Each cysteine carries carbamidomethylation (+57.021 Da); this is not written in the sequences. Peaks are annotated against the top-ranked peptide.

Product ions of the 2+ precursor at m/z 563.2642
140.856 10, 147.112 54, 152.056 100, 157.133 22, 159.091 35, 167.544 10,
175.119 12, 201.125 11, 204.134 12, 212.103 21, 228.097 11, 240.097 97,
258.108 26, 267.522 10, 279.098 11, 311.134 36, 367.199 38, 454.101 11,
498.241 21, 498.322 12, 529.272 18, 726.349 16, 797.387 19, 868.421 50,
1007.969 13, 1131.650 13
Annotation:
147.112 y1
204.134 y2
240.097 b2-18
258.108 b2
311.134 b3-18
367.199 y3
498.241 y4
726.349 y6
797.387 y7
868.421 y8
Proposed peptide: EQAADLMYGK - 99%
Formula: C48H76N12O17S
Mass error: -3.0 ppm
Cleavages seen: 7 of 9
Protein match: Unconventional myosin-Ie (hum-1, Q19901)
Residues: 718-727
Protein's organism: Caenorhabditis elegans
Neutral mass: 1124.514 Da
Residues the ladder does not order: E1-Q2, D5-L6

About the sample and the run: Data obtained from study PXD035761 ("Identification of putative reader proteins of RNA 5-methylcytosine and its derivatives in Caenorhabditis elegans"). Source species: Caenorhabditis elegans. Whole-worm lysate pulldown with biotinylated modified RNA baits; TCEP reduction, iodoacetamide alkylation, Lys-C/trypsin digestion, C18 desalting; nano RP-LC (50 cm EASY-Spray C18, 4 h gradient) on Q Exactive, DDA top-15 HCD; MaxQuant, iBAQ. Conditions of this sample: material: whole worm lysate, RNA bait pulldown; time: gravid adult; medium: NGM plates with E. coli HB101. The enzyme used for digestion was trypsin. MS/MS acquired on Q Exactive. These are deconvoluted peaks, so an ion of higher charge, the precursor included, can appear at its 1+ m/z.